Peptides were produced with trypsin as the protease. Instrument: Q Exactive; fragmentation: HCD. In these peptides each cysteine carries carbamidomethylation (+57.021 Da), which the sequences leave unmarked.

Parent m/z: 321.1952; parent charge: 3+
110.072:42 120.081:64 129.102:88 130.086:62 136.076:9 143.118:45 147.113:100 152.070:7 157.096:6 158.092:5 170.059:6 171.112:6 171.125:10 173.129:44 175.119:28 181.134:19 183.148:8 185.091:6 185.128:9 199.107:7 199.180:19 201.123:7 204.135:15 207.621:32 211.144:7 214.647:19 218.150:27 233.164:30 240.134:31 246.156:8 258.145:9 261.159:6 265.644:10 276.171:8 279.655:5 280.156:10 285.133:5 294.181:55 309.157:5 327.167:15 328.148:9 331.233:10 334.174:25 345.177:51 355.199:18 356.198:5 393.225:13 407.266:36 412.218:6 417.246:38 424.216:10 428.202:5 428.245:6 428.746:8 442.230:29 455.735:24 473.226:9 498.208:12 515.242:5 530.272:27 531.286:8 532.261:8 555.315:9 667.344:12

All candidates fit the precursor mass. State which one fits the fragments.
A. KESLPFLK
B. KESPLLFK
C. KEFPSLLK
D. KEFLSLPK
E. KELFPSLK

KESPLLFK, candidate B. Series b and y, matched ions: 7 for A, 9 for B, 3 for C, 3 for D and 3 for E.

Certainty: 99%
Ions assigned: 120.081 -> immonium F; 129.102 -> y1-H2O; 130.086 -> y1-NH3; 147.113 -> y1; 157.096 -> SP-CO internal; 183.148 -> PL-CO internal; 185.091 -> SP internal; 204.135 -> y3^2; 211.144 -> PL internal; 233.164 -> LF-CO internal; 240.134 -> b2-H2O; 258.145 -> b2; 261.159 -> LF internal; 276.171 -> y2-H2O; 294.181 -> y2; 327.167 -> b3-H2O; 328.148 -> b3-NH3; 345.177 -> b3; 407.266 -> y3; 417.246 -> y7^2; 424.216 -> b4-H2O; 442.230 -> b4; 555.315 -> b5